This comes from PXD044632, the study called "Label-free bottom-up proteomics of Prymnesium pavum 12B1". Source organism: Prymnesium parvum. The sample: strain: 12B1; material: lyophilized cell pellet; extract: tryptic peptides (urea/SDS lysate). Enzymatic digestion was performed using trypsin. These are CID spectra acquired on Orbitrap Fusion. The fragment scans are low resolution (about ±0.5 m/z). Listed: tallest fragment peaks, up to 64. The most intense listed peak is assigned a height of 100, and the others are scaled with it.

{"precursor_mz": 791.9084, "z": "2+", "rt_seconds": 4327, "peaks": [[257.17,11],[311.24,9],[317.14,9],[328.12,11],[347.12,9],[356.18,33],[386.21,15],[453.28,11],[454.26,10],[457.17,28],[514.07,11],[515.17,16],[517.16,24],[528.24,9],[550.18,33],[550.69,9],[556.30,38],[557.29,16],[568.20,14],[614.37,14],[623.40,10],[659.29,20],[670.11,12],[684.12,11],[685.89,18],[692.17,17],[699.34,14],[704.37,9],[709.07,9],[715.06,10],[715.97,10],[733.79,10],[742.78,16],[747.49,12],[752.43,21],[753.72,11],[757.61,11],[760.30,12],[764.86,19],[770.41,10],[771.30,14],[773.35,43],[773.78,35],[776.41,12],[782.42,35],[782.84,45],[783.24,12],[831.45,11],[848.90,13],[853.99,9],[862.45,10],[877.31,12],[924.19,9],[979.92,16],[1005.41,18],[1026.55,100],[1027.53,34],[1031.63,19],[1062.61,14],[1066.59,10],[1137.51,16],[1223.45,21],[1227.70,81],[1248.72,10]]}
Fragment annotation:
  257.17 a4
  317.14 y3
  328.12 a5
  356.18 b5
  453.28 b6
  517.16 y5
  614.37 y13²⁺
  623.40 b8
  659.29 y7
  752.43 b9
  782.84 precursor-H2O²⁺
  831.45 y9
  1031.63 y11
  1066.59 b13
  1137.51 b14
  1227.70 y13
  1248.72 b15-H2O
ID: GGVAAPVAETAAAAEAAR
Match confidence: 0.98
Could also be: none
Modifications: none | Theoretical neutral mass: 1581.8111 Da | Mass error: -5.6 ppm | Explained intensity: 30% | Cleavages seen: 9 of 17 | Precursor neutral mass: 1581.802 Da | Order not shown by the fragments: G1-A5, T10-A11, A16-R18